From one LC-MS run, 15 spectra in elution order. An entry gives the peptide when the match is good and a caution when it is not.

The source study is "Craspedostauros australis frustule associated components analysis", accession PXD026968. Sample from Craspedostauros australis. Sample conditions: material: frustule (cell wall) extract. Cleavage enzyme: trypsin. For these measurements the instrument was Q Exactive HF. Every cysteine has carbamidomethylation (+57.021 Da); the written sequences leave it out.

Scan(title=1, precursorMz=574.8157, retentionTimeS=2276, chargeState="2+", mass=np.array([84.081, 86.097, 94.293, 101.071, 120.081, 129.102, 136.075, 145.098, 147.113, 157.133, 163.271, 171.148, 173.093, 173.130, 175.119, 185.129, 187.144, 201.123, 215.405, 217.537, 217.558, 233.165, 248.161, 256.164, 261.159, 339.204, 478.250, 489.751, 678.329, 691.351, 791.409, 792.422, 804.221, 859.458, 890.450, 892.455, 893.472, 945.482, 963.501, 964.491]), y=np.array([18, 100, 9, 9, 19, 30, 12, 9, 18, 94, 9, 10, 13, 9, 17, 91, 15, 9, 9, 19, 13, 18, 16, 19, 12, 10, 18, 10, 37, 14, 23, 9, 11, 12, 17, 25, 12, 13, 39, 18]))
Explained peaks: 86.097 [Imm-L/I] | 157.133 [a2] | 185.129 [b2] | 963.501 [y9] | 678.329 [y6] | 129.102 [y1-H2O] | 892.455 [y8] | 791.409 [y7] | 256.164 [b3] | 84.081 [Imm-K-NH3] | 147.113 [y1] | 478.250 [y4] | 248.161 [y2] | 173.093 [int AT] | 945.482 [y9-H2O] | 339.204 [b4-H2O] | 145.098 [int AT-CO]
Ranked matches:
  ALATLAETETK via the M+1 peak (99%)

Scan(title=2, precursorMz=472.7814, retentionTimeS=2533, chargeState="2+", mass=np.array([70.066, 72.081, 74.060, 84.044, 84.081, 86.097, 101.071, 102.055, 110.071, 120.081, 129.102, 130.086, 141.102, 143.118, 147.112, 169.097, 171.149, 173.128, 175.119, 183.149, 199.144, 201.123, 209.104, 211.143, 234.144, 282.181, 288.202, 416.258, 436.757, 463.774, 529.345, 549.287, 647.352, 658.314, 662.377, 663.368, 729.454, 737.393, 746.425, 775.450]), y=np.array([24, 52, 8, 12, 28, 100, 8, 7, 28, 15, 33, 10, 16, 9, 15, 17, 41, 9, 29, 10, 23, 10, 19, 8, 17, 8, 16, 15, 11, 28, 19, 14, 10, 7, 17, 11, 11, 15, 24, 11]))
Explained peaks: 86.097 [Imm-L/I] | 129.102 [y1-H2O] | 84.081 [Imm-K-NH3] | 70.066 [Imm-P] | 169.097 [b2] | 234.144 [y2] | 662.377 [y6] | 141.102 [a2] | 147.112 [y1] | 549.287 [y5] | 775.450 [y7] | 436.757 [y8^2] | 130.086 [y1-NH3] | 282.181 [b3]
Ranked matches:
  APIISLDSK via the M+1 peak (99%)

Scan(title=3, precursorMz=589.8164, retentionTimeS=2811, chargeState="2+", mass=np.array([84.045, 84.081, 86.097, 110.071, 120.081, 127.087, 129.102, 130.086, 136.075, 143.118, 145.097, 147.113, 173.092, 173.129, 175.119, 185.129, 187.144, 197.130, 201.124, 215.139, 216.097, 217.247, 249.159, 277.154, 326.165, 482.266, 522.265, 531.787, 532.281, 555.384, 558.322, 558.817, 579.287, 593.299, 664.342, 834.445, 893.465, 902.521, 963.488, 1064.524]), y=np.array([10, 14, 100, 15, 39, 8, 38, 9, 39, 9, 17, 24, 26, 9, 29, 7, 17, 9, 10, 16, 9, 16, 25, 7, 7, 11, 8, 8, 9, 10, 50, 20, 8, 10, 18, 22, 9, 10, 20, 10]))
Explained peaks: 86.097 [Imm-L/I] | 120.081 [Imm-F] | 175.119 [y1] | 834.445 [y8] | 963.488 [y9] | 664.342 [y6] | 187.144 [a2] | 215.139 [b2] | 593.299 [y5] | 84.045 [Imm-E-H2O] | 1064.524 [y10] | 197.130 [b2-H2O] | 522.265 [y4] | 326.165 [b3-H2O] | 185.129 [int LA]
Ranked matches:
  ITEGLAAEFAR via the M+1 peak (99%)

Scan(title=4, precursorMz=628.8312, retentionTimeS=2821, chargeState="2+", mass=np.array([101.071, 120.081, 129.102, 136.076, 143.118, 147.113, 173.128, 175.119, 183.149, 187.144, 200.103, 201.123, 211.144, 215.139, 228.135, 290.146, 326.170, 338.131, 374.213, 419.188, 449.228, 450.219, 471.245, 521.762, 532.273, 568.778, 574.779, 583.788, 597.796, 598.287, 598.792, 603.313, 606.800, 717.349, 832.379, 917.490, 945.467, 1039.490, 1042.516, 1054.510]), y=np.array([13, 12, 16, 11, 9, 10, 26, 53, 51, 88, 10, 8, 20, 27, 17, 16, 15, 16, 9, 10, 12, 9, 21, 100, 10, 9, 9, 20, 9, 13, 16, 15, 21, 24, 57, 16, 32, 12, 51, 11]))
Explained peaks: 521.762 [y9^2] | 187.144 [a2] | 832.379 [y7] | 175.119 [y1] | 1042.516 [y9] | 183.149 [int LP-CO] | 945.467 [y8] | 215.139 [b2] | 717.349 [y6] | 211.144 [int LP] | 290.146 [y2] | 603.313 [y5] | 326.170 [int PLD] | 419.188 [y3] | 532.273 [y4]
Ranked matches:
  TLPLDNALEDR (99%)

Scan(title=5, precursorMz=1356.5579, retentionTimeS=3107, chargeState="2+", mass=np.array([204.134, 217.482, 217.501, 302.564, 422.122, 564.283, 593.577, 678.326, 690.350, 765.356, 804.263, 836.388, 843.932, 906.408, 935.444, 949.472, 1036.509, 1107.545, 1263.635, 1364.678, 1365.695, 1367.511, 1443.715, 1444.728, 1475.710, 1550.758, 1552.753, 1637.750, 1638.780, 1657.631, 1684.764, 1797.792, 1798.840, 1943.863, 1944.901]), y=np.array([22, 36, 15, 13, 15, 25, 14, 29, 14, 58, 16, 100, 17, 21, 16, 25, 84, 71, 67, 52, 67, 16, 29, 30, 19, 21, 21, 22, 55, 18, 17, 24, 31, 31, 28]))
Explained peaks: 836.388 [y8] | 1036.509 [y10] | 1107.545 [y11] | 1263.635 [y13] | 765.356 [y7] | 1364.678 [y14] | 678.326 [y6] | 564.283 [y5] | 949.472 [y9] | 1797.792 [y17] | 204.134 [y2] | 1550.758 [y15] | 422.122 [b3]
Ranked matches:
  TCCTGDM[Oxidation]ACSWTGVASIASNSCIGK via the M+2 peak (98%)

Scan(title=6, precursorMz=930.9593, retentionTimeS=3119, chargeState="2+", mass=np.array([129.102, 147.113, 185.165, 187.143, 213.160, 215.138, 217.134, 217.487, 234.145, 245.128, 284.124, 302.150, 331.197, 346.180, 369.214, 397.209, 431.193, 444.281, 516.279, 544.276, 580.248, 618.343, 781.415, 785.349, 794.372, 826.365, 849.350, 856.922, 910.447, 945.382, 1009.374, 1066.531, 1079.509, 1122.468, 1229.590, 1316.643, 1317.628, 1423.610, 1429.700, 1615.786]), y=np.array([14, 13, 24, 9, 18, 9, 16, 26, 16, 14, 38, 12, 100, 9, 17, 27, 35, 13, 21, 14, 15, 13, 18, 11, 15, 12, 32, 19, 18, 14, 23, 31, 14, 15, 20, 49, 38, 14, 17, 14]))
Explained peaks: 331.197 [y3] | 1316.643 [y12] | 284.124 [int PGE] | 431.193 [b4] | 1066.531 [y10] | 397.209 [int PGEI] | 516.279 [a5] | 1229.590 [y11] | 856.922 [y16^2] | 910.447 [y8] | 781.415 [y7] | 217.134 [a2] | 234.145 [y2] | 794.372 [b7] | 1079.509 [b10] | 544.276 [b5] | 129.102 [y1-H2O] | 1615.786 [y15] | 245.128 [b2] | 618.343 [y6] | 147.113 [y1] | 444.281 [y4] | 302.150 [b3]
Ranked matches:
  FPGEISYGVEYSSLPSK via the M+1 peak (99%)

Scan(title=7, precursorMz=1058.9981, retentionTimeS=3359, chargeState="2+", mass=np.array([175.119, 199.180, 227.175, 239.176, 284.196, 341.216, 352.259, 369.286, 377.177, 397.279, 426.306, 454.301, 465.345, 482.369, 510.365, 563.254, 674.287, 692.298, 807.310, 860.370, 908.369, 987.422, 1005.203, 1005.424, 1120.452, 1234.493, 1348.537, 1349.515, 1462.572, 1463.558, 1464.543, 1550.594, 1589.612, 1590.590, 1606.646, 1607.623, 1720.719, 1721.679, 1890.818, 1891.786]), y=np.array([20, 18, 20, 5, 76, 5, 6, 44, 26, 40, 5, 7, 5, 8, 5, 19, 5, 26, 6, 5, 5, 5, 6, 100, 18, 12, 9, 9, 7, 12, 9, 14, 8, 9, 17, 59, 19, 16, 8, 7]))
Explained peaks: 1005.424 [y8] | 284.196 [b3] | 1607.623 [y14] | 369.286 [a4] | 397.279 [b4] | 692.298 [y5] | 377.177 [y3] | 175.119 [y1] | 227.175 [b2] | 563.254 [y4] | 1120.452 [y9] | 199.180 [a2] | 1550.594 [y13] | 1463.558 [y12] | 1234.493 [y10] | 1590.590 [y14-NH3] | 1348.537 [y11] | 482.369 [a5] | 1890.818 [y17] | 1589.612 [y14-H2O] | 987.422 [y8-H2O] | 341.216 [int GLLG] | 510.365 [b5] | 908.369 [y7] | 674.287 [y5-H2O]
Ranked matches:
  IIGLLGSN[Deamidated]NNDPTDEWSDR (65%)
  IIGLLGSNN[Deamidated]NDPTDEWSDR (30%)

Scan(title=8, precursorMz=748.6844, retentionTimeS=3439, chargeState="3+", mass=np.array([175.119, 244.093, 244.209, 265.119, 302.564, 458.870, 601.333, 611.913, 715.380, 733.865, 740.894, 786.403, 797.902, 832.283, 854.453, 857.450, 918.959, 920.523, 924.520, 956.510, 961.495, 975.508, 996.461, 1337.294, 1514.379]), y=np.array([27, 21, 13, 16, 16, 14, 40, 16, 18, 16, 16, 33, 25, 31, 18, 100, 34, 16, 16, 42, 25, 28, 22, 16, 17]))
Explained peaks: 857.450 [y8] | 956.510 [y9] | 601.333 [y5] | 786.403 [y7] | 832.283 [b6] | 175.119 [y1] | 244.093 [int DQ] | 715.380 [y6]
Ranked matches:
  M[Oxidation]YEDNYVDQLVAANPELSR via the M+1 peak (90%)

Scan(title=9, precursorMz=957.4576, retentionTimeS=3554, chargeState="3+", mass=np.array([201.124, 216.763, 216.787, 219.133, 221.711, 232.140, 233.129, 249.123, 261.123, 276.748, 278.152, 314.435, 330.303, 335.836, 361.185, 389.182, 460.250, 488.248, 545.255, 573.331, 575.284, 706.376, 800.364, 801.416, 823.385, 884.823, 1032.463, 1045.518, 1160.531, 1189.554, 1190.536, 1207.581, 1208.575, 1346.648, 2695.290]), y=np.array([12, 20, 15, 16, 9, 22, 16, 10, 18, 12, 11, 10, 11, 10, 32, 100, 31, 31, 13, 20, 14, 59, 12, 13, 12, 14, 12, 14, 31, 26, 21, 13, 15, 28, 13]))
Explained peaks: 361.185 [y3] | 460.250 [y4] | 1160.531 [y10] | 1346.648 [y12] | 232.140 [y2] | 573.331 [y5] | 1045.518 [y9] | 2695.290 [b26] | 201.124 [b2]
Ranked matches:
  LSQTATFTAEGSISESVDEDEVLVEGR via the M+1 peak (85%)
  LSQ[Deamidated]TATFTAEGSISESVDEDEVLVEGR (5%)

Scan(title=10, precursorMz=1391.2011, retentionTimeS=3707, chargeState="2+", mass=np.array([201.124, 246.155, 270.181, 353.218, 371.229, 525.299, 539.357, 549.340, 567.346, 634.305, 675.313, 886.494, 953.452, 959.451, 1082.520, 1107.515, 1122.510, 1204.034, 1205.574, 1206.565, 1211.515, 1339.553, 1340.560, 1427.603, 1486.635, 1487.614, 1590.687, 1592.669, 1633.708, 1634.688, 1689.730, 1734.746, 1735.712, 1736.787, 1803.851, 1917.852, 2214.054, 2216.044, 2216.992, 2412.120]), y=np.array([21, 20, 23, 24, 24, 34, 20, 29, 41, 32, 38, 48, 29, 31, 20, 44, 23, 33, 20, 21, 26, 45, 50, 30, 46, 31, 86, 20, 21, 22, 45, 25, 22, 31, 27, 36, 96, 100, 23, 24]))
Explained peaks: 2214.054 [y20] | 1590.687 [y14] | 1689.730 [y15] | 1107.515 [y20^2] | 567.346 [b6] | 525.299 [int PSLNL] | 634.305 [y6] | 1427.603 [y13] | 953.452 [y9] | 549.340 [b6-H2O] | 371.229 [b4] | 353.218 [b4-H2O] | 270.181 [b3] | 201.124 [y2-NH3] | 539.357 [a6] | 1205.574 [y22^2] | 1082.520 [y10]
Ranked matches:
  LGVTPVPSLNLVYTDEEGYVTADEAK via the M+1 peak (90%)

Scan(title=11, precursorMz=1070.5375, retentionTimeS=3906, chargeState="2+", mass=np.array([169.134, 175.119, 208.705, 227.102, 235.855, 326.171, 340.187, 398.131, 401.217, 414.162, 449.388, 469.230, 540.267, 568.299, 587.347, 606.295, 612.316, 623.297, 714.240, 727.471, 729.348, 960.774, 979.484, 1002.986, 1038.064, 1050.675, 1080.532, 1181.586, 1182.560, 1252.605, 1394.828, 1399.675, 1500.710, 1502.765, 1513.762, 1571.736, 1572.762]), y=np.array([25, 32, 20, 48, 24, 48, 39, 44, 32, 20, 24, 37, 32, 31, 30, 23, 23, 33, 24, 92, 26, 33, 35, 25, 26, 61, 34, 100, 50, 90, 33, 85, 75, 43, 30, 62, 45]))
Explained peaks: 1181.586 [y10] | 1252.605 [y11] | 1399.675 [y12] | 1500.710 [y13] | 326.171 [b3] | 340.187 [int PEL] | 469.230 [int PELE] | 979.484 [y8] | 1080.532 [y9] | 175.119 [y1] | 540.267 [int PELEA] | 568.299 [b5] | 587.347 [y5] | 169.134 [a2]
Ranked matches:
  VPELEATFATTYNDLVAER via the M+1 peak (99%)

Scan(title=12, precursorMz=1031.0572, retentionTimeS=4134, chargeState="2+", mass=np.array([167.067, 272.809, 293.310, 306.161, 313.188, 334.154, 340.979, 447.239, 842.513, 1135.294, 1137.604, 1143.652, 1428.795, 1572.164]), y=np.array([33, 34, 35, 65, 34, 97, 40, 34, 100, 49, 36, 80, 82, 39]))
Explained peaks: 842.513 [y8] | 334.154 [b2] | 1428.795 [y14] | 1143.652 [y11] | 306.161 [a2] | 447.239 [b3]
Ranked matches:
  FWIGEN[Deamidated]GLLSTPAVSSIIR (45%)
  anything else (55%)

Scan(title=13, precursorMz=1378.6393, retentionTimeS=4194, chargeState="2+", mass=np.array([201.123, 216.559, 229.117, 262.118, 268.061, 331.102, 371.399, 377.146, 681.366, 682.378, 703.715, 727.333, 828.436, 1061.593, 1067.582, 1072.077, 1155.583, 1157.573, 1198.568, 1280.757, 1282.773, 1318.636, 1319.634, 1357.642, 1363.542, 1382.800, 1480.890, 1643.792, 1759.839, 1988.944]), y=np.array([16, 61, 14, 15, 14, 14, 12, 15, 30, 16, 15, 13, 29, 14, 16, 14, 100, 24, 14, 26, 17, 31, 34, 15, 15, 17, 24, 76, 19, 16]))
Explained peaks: 1155.583 [y9] | 1643.792 [y13] | 1319.634 [y10 isotope] | 1318.636 [y10] | 681.366 [y5] | 828.436 [y6] | 201.123 [a2] | 262.118 [int NF] | 377.146 [int NFD] | 229.117 [b2]
Ranked matches:
  DINFDYTQDPDLYPTEFPYFVR via the M+1 peak (85%)
  anything else (15%)

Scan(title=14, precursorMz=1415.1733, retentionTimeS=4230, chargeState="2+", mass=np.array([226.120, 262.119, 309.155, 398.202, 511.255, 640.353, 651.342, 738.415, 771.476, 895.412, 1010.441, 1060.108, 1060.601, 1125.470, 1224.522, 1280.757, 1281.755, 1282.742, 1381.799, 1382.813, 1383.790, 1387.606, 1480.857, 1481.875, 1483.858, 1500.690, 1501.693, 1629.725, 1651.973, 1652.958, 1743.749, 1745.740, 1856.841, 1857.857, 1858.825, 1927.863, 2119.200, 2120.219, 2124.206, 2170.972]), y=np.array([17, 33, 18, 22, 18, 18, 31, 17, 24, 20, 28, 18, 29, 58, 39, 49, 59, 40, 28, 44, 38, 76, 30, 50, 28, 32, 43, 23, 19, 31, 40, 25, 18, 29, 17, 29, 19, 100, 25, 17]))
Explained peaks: 1387.606 [y11] | 1125.470 [y9] | 1501.693 [y12 isotope] | 1743.749 [y14] | 1224.522 [y10] | 262.119 [b2] | 1500.690 [y12] | 651.342 [y5] | 1927.863 [y16] | 1857.857 [y15 isotope] | 1010.441 [y8] | 1629.725 [y13] | 398.202 [int SPVN] | 895.412 [y7] | 640.353 [b6-H2O] | 1856.841 [y15] | 2170.972 [y18]
Ranked matches:
  FNLSPVNEALNELYVDDEDYEALR via the M+1 peak (99%)

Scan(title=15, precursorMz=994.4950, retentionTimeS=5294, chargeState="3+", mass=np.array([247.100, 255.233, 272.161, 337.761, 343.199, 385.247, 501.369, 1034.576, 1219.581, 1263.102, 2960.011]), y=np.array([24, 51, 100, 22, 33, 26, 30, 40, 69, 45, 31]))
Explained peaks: 272.161 [b3] | 1219.581 [y21^2] | 1263.102 [y22^2] | 1034.576 [y9] | 385.247 [b4]
Ranked matches:
  SALLASPDLQSYFACHANPMALFNTIK via the M+1 peak (60%)
  anything else (40%)